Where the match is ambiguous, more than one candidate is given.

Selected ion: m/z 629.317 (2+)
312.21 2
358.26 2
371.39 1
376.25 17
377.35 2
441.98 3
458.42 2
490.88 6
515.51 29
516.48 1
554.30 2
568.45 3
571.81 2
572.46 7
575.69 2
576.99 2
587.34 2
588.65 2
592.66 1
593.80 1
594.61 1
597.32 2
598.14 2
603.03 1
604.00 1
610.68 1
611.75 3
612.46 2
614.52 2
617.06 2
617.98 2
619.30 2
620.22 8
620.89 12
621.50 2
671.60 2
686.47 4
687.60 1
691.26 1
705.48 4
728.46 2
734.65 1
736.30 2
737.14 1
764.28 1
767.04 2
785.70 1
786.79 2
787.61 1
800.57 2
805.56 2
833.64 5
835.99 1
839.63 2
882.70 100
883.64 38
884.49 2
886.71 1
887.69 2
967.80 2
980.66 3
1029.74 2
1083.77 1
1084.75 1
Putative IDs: {"DLM(+15.99)PGGVNSPVR": "firm, 99%"}
Intensity explained: 66% | Bonds covered: 4 of 11 | Observed mass: 1256.619 Da
Fragment annotation: y9 882.70, y9 iso1 883.64, y10^2+ 515.51, b3 376.25, parent-18^2+ 620.22, y5 572.46, b7 686.47, y9^2+ 441.98, b3 iso1 377.35, y4 458.42, b3-18 358.26, b7 iso1 687.60

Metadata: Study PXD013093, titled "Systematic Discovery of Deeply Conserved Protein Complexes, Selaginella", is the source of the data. The origin of the sample is Selaginella moellendorffii. The sample: run type: fraction series; material: green tissue; extract: native protein extract, size exclusion chromatography; fraction: SEC fraction 23. The proteins underwent trypsin digestion. MS/MS acquired on Orbitrap Fusion Lumos. The fragment scans are low resolution (about ±0.5 m/z).